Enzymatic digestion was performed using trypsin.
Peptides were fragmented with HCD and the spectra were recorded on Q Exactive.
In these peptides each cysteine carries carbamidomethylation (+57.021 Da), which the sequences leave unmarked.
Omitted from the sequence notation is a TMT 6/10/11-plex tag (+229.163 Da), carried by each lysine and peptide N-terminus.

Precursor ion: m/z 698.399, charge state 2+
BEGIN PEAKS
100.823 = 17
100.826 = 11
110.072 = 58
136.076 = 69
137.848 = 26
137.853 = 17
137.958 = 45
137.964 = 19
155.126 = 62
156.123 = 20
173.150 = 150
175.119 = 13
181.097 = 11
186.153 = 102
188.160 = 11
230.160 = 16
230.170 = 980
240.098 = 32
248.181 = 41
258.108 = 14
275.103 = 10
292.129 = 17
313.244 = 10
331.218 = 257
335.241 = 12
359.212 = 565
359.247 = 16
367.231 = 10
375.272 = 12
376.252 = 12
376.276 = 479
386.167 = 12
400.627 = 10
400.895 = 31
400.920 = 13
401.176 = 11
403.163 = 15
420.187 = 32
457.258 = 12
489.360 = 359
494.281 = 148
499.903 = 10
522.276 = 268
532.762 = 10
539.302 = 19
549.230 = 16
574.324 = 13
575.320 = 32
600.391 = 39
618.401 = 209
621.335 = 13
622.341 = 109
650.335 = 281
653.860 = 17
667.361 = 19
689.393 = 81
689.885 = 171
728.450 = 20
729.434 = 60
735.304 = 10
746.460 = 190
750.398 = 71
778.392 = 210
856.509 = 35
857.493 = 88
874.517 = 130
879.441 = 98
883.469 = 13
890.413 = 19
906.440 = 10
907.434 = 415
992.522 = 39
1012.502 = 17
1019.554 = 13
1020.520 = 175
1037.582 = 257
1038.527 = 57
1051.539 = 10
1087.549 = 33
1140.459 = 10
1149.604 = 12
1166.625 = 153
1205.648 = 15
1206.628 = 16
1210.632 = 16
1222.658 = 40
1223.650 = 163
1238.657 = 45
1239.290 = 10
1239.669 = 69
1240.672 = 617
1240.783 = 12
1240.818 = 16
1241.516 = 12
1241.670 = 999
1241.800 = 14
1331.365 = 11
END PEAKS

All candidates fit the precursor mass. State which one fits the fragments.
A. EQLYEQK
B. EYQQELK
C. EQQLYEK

The answer is B, EYQQELK.

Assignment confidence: 0.99
Matched peaks:
136.076  imm(Y)
230.170  whole tag
240.098  int(QE-H2O)
258.108  int(QE)
292.129  int(YQ)
331.218  a1
359.212  b1
359.247  y1-NH3
376.276  y1
386.167  int(QQE)
420.187  int(YQQ)
489.360  y2
494.281  a2
522.276  b2
549.230  int(YQQE)
600.391  y3-H2O
618.401  y3
622.341  a3
650.335  b3
689.393  p-H2O(2+)
689.885  p-NH3(2+)
728.450  y4-H2O
729.434  y4-NH3
746.460  y4
750.398  a4
778.392  b4
856.509  y5-H2O
857.493  y5-NH3
874.517  y5
879.441  a5
890.413  b5-NH3
907.434  b5
992.522  a6
1020.520  b6
1037.582  y6